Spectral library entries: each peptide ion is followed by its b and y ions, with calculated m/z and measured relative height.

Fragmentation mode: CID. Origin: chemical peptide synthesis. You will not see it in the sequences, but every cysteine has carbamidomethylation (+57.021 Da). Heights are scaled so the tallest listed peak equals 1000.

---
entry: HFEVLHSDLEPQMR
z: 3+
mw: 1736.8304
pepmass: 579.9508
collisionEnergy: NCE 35
mzs: [175.119, 207.592, 257.126, 266.139, 285.135, 306.159, 313.668, 382.198, 414.177, 425.714, 434.218, 444.716, 483.227, 488.232, 513.246, 531.271, 539.769, 556.761, 604.291, 613.303, 626.330, 652.817, 660.313, 662.838, 727.359, 763.389, 773.397, 800.893, 850.421, 888.424, 975.456, 1078.532, 1112.515, 1207.574, 1225.599]
intensities: [25, 6, 129, 29, 253, 44, 37, 450, 71, 265, 24, 61, 806, 267, 169, 1000, 399, 415, 763, 57, 438, 31, 280, 102, 550, 209, 311, 891, 12, 184, 480, 4, 23, 27, 3]
assignment: ["y1", "b3^2+", "b4^2+", "y4^2+", "b2", "y2", "b5^2+", "b6^2+", "b3", "b7^2+", "y3", "y7^2+", "b8^2+", "y8^2+", "b4", "y4", "b9^2+", "y9^2+", "b10^2+", "y10^2+", "b5", "b11^2+", "y5", "y11^2+", "y12^2+", "b6", "y6", "y13^2+", "b7", "y7", "y8", "b9", "y9", "b10", "y10"]

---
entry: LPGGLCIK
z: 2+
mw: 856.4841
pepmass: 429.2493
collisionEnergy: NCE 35
mzs: [147.113, 211.144, 260.197, 267.159, 268.166, 295.670, 324.181, 325.187, 372.707, 420.228, 438.271, 533.312, 590.333, 598.302, 647.354, 711.386, 744.407]
intensities: [6, 43, 10, 1, 4, 1, 5, 5, 1000, 56, 2, 8, 11, 9, 216, 18, 91]
assignment: ["y1", "b2", "y2", "y4^2+", "b3", "y5^2+", "y6^2+", "b4", "y7^2+", "y3", "b5", "y4", "y5", "b6", "y6", "b7", "y7"]

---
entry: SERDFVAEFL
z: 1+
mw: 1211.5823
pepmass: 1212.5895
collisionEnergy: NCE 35
mzs: [373.183, 408.213, 479.250, 488.210, 578.318, 635.278, 725.387, 734.347, 805.384, 840.414, 934.427, 996.515, 1081.495, 1125.557]
intensities: [26, 3, 5, 243, 18, 61, 11, 80, 186, 1, 1000, 712, 329, 17]
assignment: ["b3", "y3", "y4", "b4", "y5", "b5", "y6", "b6", "b7", "y7", "b8", "y8", "b9", "y9"]

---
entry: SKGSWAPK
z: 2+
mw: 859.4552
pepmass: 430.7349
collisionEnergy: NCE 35
mzs: [147.113, 216.134, 244.166, 251.145, 273.156, 309.156, 315.203, 323.171, 357.682, 360.188, 387.219, 501.282, 546.267, 588.314, 617.304, 645.336, 714.357, 773.430]
intensities: [30, 150, 109, 4, 12, 3, 30, 1, 9, 7, 93, 24, 16, 46, 97, 1000, 31, 3]
assignment: ["y1", "b2", "y2", "y4^2+", "b3", "b6^2+", "y3", "y6^2+", "b7^2+", "b4", "y7^2+", "y4", "b5", "y5", "b6", "y6", "b7", "y7"]